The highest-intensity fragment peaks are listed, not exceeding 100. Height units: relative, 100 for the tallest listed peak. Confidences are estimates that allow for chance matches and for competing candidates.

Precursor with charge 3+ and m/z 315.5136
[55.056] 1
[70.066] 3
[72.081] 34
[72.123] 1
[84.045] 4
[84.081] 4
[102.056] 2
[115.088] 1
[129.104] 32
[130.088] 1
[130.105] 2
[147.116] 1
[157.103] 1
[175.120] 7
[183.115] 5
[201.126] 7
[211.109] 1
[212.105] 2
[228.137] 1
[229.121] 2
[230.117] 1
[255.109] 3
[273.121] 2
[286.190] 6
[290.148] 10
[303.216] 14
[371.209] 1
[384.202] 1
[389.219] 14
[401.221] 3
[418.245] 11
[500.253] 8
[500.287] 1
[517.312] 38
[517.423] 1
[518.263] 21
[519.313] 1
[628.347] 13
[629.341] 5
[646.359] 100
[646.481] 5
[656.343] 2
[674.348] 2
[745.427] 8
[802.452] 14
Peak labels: y1 +K 147.116, y2 +R 303.216, y3 +D 418.245, y4 +V 517.312, y5 +E 646.359, y6 +V 745.427, y7 +G 802.452, y1-H2O 129.104, y1-NH3 130.088, y2-NH3 286.190, y3-NH3 401.221, y4-NH3 500.287, y5-H2O 628.347, a2 115.088, internal VE-CO 201.126, internal VE-H2O 211.109, internal AGV 228.137, internal VE 229.121, internal VDR 371.209, internal EVDR 500.253, imm V 72.081, imm E-H2O 84.045, imm K-NH3 84.081, imm E 102.056
Matches:
- AAGVEVDRK	confident
Precursor mass error: +10.9 ppm
Matched intensity: 78%
From protein: Large ribosomal subunit protein bL20 (rplT, A0QYU6)
Location: 85-93

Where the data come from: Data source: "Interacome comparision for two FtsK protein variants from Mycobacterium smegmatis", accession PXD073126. The sample comes from Mycolicibacterium smegmatis MKD8. Cells at OD600 0.8 were lysed by sonication and subjected to HaloTag magnetic bead pull-down, then on-bead trypsin digestion and STAGE-tip desalting. NanoLC C18 40 min gradient on a Synapt XS, ESI+ ion mobility DDA (HDDDA). Experimental condition: material: cell lysate; genotype: N-terminally truncated FtsK-HaloTag (sFtsK-HT); time: exponential phase (OD600 about 0.8); extract: HaloTag affinity pull-down, on-bead tryptic digest. Proteolysis: trypsin. Instrument used: Synapt XS.